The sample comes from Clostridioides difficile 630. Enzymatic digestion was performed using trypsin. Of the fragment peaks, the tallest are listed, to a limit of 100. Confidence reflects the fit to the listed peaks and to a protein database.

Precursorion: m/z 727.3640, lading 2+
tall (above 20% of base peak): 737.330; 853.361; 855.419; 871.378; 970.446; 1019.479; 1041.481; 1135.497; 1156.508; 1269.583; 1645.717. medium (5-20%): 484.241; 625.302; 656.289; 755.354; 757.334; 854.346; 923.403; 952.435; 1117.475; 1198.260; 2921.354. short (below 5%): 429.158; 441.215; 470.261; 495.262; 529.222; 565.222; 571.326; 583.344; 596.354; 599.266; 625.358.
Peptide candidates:
  ALLDAVNTGDYSSK (almost certain, 99%)
Precursor mass error: +2.6 ppm
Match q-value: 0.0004
Protein: Proline iminopeptidase (pip, Q184M8)
Residues: 155-168
Protein's organism: Clostridioides difficile
Residues whose order the peaks leave open: A1-L2, Y11-K14
Peak identities:
ion	m/z
y(4)	484.241
b(6)	583.344
y(5)	599.266
y(6)	656.289
y(7)	757.334
y(8)-H2O	853.361
y(8)-NH3	854.346
y(8)	871.378
y(9)-H2O	952.435
y(9)	970.446
y(10)	1041.481
y(11)	1156.508
y(12)	1269.583